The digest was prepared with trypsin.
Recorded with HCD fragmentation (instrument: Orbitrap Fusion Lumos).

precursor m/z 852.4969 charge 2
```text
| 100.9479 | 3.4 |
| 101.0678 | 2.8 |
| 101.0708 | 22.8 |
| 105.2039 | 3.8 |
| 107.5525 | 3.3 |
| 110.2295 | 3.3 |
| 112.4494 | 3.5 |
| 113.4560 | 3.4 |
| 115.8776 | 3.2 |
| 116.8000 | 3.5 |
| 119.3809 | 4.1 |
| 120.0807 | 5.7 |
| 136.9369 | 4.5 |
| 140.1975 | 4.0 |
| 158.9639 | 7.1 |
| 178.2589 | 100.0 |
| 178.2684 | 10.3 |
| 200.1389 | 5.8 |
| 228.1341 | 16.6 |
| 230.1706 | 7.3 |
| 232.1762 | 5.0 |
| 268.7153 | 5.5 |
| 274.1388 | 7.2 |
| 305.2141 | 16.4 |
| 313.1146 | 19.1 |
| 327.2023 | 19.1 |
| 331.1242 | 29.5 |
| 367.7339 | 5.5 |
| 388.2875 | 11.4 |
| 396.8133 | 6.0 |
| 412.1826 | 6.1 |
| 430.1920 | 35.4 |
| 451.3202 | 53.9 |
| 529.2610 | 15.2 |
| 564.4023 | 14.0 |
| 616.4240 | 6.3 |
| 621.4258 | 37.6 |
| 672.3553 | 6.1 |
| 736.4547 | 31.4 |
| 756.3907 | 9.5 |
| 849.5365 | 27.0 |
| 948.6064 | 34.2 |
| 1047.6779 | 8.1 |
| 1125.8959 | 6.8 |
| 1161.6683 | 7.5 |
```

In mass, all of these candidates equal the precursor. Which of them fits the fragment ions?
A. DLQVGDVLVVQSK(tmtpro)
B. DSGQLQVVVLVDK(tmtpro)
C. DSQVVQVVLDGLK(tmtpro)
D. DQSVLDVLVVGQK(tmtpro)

C fits best. Matched ions (b and y): 1 for A, 1 for B, 11 for C and 3 for D.

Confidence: almost certain
Fragment annotation: {"y_1": 451.3202, "y_2": 564.4023, "y_3": 621.4258, "y_4": 736.4547, "y_5": 849.5365, "y_6": 948.6064, "y_7": 1047.6779, "b_3": 331.1242, "b_4": 430.1920, "b_5": 529.2610, "b_7": 756.3907, "b_3-H2O": 313.1146, "b_4-H2O": 412.1826, "QV-CO internal": 200.1389, "QV internal": 228.1341, "QVV internal": 327.2023, "immonium Q": 101.0708, "tag ion": 305.2141}